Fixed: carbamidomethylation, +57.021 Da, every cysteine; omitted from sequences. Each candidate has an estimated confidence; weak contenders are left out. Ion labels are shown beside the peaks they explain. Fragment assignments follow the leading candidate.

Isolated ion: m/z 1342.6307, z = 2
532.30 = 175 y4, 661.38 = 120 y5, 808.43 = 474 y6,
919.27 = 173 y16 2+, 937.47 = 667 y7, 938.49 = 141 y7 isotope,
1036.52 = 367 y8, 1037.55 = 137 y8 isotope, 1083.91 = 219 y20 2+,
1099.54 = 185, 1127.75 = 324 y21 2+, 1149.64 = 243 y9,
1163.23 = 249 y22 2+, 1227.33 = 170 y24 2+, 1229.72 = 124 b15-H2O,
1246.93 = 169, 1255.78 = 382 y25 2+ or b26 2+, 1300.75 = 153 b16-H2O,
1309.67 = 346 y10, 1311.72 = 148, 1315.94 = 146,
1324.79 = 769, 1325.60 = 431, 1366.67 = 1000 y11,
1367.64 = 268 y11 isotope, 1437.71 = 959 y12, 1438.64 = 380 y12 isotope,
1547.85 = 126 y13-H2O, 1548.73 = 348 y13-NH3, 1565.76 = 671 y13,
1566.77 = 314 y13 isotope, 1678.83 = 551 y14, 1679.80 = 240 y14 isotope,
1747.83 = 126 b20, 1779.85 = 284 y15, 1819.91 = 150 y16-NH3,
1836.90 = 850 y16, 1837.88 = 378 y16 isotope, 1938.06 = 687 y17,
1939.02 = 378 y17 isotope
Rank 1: SSGGAASSAATGTLQAGCLVEFEKNDR [0.99]
Mods: only the fixed ones
Formula: C109H178N34O43S
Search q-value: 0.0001
Order not shown by the fragments: S1-G3, G4-A5, S8-A10, K24-R27

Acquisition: Origin (species): Chlamydomonas reinhardtii. Experimental condition: run type: fraction series; material: whole cells; fraction: 50. Protein cleavage by trypsin. Acquired with CID fragmentation. Fragments were measured at unit resolution, so match them within 0.5 m/z.